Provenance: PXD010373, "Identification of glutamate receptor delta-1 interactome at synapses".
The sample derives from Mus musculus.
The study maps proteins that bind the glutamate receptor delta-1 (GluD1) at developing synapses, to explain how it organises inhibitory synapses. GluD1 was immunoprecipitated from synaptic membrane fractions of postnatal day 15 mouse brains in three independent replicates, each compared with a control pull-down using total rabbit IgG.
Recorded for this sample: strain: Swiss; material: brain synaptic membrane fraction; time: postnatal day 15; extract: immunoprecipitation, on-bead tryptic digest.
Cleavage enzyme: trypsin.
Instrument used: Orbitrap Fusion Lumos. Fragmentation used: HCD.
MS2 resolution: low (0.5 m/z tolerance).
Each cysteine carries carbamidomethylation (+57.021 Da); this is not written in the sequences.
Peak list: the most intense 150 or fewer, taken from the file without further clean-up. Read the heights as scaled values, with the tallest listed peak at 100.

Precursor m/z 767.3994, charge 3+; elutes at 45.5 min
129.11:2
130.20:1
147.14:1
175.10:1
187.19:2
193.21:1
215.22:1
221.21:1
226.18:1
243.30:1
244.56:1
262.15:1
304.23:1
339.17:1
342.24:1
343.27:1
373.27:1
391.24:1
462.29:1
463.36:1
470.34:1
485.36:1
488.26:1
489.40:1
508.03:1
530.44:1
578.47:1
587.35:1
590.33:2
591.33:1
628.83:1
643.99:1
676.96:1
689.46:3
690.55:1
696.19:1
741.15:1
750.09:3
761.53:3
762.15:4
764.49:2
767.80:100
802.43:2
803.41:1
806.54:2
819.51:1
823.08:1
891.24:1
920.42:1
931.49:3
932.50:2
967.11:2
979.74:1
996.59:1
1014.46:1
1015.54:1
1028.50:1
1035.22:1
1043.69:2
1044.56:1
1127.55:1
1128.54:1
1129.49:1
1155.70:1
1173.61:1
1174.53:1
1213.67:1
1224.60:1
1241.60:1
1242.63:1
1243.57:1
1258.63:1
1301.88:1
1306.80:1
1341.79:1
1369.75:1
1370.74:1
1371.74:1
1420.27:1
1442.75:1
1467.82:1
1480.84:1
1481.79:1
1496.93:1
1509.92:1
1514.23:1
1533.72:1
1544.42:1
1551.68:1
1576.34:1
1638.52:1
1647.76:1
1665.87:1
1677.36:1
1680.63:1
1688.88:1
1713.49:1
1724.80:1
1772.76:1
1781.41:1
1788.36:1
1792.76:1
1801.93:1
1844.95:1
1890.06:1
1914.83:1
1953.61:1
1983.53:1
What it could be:
1. TLQQEREELNKELVQASER | 99%
Formula: C95H162N30O36
Precursor mass error: -0.2 ppm
Backbone bonds with an ion: 13 of 18
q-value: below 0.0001
Source protein: Serine/threonine-protein kinase MRCK alpha (Cdc42bpa, Q3UU96)
Protein's organism: Mus musculus
Observed mass: 2299.176 Da
Order taken from the database: T1-L2, Q4-E8
Fragment ions: 175.10: y1 | 304.23: y2 | 391.24: y3 | 462.29: y4 | 590.33: y5 | 689.46: y6 | 802.43: y7 | 931.49: y8 | 530.44: y9^2 | 1173.61: y10 | 587.35: y10^2 | 643.99: y11^2 | 979.74: y16^2 | 1043.69: y17^2 | 696.19: y17^3 | 215.22: b2 | 343.27: b3 | 1014.46: b8 | 508.03: b8^2 | 1127.55: b9 | 1241.60: b10 | 1369.75: b11 | 750.09: b12^2 | 806.54: b13^2 | 920.42: b15^2 | 373.27: y3-H2O | 1155.70: y10-H2O | 578.47: y10-H2O^2 | 1224.60: b10-NH3 | 187.19: a2 | 761.53: prec-H2O^3 | 463.36: y4 isotope | 591.33: y5 isotope | 690.55: y6 isotope | 803.41: y7 isotope | 932.50: y8 isotope | 1128.54: b9 isotope | 1174.53: y10 isotope | 1242.63: b10 isotope | 1370.74: b11 isotope